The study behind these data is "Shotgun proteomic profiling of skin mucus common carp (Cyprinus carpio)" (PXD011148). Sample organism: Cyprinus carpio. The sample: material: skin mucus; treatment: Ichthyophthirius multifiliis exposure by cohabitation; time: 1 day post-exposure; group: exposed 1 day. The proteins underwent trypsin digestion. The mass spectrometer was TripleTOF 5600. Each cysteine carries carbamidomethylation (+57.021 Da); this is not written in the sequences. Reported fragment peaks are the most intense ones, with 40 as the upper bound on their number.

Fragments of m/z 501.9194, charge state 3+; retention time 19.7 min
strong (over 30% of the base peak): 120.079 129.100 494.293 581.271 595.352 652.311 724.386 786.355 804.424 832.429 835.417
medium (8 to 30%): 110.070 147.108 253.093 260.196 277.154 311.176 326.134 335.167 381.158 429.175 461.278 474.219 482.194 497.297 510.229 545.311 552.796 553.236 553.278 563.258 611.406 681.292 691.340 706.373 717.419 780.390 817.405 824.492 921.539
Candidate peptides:
  VTHDGAAQETSFLK: 0.99
Mods: none
Molecular formula: C65H102N18O23
Calculated mass: 1502.7365 Da
Mass error: -0.1 ppm
Cleavages seen: 7 of 13
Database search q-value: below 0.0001
Observed mass: 1502.736 Da
Stretches of unproven order: V1-G5, S11-F12, L13-K14
Ion assignments:
Imm-H: 110.070
Imm-F: 120.079
int HD: 253.093
y2: 260.196
y4: 494.293
b5: 510.229
b6-H2O: 563.258
b6: 581.271
y5: 595.352
b7: 652.311
y6-H2O: 706.373
y6: 724.386
y7-NH3: 835.417